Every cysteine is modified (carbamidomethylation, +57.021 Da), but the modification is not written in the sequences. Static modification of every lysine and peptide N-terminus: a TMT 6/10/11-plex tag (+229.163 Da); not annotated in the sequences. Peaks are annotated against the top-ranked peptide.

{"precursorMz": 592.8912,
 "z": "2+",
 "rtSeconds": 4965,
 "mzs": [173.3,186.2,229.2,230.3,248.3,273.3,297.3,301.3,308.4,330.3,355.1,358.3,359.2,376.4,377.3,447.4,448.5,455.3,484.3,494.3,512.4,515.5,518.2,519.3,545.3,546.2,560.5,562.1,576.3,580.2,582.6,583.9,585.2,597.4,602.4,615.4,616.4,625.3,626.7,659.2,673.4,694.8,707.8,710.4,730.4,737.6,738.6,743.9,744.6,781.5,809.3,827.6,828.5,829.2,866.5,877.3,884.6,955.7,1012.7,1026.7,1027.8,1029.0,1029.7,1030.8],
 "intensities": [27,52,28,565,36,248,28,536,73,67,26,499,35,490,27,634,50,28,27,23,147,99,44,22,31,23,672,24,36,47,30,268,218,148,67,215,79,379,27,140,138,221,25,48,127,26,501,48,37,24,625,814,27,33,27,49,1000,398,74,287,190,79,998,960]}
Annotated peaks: {"y1": 376.4, "y2": 447.4, "y3": 560.5, "y4": 673.4, "y5": 730.4, "y6": 827.6, "y7": 884.6, "b1": 301.3, "b2": 358.3, "b3": 455.3, "b4": 512.4, "b5": 625.3, "b6": 738.6, "b4-H2O": 494.3, "a1": 273.3, "a2": 330.3, "a5": 597.4, "a7": 781.5, "parent-H2O++": 583.9, "y1 isotope": 377.3, "y2 isotope": 448.5, "y6 isotope": 828.5}
Sequence: AGPGLLAK
Conf.: 0.99
Elemental formula: C49[13C]8H99N11[15N]2O13
Calculated mass: 1183.7694 Da
Mass error: -1.3 ppm
Bonds covered: 7 of 7
Protein match: Narbonolide/10-deoxymethynolide synthase PikA1 (PAPYR_8948, A0ABQ8U9J5)
Location: 6634-6641
Taxon: Paratrimastix pyriformis
Measured neutral mass: 1183.768 Da
Residues whose order the peaks leave open: none

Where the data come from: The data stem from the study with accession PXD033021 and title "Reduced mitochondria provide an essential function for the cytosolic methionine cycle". Organism(s): Paratrimastix pyriformis. The proteins had been digested by trypsin. The mass spectrometer used was Orbitrap Fusion, with CID as the fragmentation method. Low-resolution MS/MS; allow 0.5 m/z on fragment masses.